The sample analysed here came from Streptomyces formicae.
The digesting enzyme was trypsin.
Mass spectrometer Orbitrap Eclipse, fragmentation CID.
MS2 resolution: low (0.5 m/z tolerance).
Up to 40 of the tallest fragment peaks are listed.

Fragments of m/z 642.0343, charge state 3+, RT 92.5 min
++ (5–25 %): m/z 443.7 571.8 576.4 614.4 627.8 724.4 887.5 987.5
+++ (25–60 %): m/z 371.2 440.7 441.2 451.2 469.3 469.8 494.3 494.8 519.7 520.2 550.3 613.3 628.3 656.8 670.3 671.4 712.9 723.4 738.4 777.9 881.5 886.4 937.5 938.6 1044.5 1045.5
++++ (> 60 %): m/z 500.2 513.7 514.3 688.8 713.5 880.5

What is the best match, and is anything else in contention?
* (+304.21)-SLAFYTGPLGLEPVR [99%]

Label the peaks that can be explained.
{"371.2": "y3", "441.2": "y8^2", "443.7": "b5^2", "469.3": "y9^2", "494.3": "b6^2", "500.2": "y4", "513.7": "b7-18^2", "519.7": "y10^2", "571.8": "b8^2", "576.4": "b3", "613.3": "y5", "628.3": "b9^2", "656.8": "b10^2", "670.3": "y6", "671.4": "y6+i", "712.9": "b11^2", "723.4": "b4", "724.4": "b4+i", "777.9": "b12^2", "880.5": "y8", "881.5": "y8+i", "886.4": "b5", "887.5": "b5+i", "937.5": "y9", "987.5": "b6", "1044.5": "b7"}